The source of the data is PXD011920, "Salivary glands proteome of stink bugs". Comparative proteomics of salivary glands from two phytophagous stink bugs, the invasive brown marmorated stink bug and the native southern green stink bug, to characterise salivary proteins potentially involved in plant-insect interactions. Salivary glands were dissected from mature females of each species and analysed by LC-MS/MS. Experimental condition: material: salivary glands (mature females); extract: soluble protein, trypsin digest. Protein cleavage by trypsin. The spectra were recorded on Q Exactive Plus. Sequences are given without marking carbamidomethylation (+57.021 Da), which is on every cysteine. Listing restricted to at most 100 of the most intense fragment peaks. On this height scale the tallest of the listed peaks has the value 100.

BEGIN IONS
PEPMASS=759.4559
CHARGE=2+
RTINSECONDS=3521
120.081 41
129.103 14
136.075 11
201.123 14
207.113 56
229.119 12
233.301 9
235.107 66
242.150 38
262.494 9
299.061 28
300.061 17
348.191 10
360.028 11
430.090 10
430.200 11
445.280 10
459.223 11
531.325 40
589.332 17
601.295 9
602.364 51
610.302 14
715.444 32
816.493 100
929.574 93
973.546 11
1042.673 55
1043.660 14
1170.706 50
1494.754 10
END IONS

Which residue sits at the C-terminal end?
Residue: arginine (R).

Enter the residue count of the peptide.
Residues: 14.

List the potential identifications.
YAIQLITLAGLVSR (0.99)

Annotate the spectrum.
y5 = 531.33, y6 = 602.36, y7 = 715.44, y8 = 816.49, y9 = 929.57, y10 = 1042.67, y11 = 1170.71, b2 = 235.11, b3 = 348.19, b5 = 589.33, b4-NH3 = 459.22, a2 = 207.11, internal IQ = 242.15, Y immonium = 136.08

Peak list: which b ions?
b2, b3 and b5.

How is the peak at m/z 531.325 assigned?
The ion y5 accounts for m/z 531.325: the last 5 residues (GLVSR), charge 1+.

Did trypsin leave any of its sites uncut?
No.